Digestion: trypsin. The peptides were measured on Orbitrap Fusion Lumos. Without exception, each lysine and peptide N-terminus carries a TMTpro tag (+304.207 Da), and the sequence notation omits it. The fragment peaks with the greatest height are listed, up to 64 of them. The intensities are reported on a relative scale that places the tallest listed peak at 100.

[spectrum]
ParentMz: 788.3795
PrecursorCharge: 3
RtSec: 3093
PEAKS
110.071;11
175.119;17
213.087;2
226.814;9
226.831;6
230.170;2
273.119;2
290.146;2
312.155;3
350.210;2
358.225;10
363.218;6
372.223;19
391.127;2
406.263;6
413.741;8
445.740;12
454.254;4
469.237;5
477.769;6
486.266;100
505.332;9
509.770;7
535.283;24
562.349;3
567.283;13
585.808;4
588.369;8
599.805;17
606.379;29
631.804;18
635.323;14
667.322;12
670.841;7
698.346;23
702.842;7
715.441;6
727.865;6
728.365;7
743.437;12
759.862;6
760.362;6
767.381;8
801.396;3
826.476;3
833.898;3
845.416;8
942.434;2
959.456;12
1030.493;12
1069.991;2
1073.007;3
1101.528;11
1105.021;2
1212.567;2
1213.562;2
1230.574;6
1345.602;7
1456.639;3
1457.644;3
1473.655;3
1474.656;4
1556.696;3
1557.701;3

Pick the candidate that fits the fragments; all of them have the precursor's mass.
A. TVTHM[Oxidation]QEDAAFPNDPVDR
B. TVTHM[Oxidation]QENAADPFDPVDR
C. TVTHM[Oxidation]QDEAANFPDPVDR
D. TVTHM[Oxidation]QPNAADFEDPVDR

C
Totals of matched b and y ions: 18 for A, 14 for B, 23 for C and 12 for D.

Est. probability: 99%
What each peak is:
110.071 → imm H
175.119 → y1
213.087 → internal PD
273.119 → y2-NH3
290.146 → y2
312.155 → internal DPV
363.218 → b4-H2O 2+
372.223 → b4 2+
391.127 → internal M[Oxidation]QD
406.263 → b1
445.740 → b5 2+
469.237 → y4-NH3
486.266 → y4
505.332 → b2
509.770 → b6 2+
567.283 → b7 2+
588.369 → b3-H2O
606.379 → b3
631.804 → b8 2+
667.322 → b9 2+
698.346 → y6
702.842 → b10 2+
715.441 → a4
743.437 → b4
759.862 → b11 2+
760.362 → b11 2+ iso1
826.476 → b5-CH4SO
845.416 → y7
942.434 → y8-NH3
959.456 → y8
1030.493 → y9
1101.528 → y10
1212.567 → y11-H2O
1213.562 → y11-H2O iso1
1230.574 → y11
1345.602 → y12
1456.639 → y13-NH3
1457.644 → y13-NH3 iso1
1473.655 → y13
1474.656 → y13 iso1
1556.696 → y14-CH4SO
1557.701 → y14-CH4SO iso1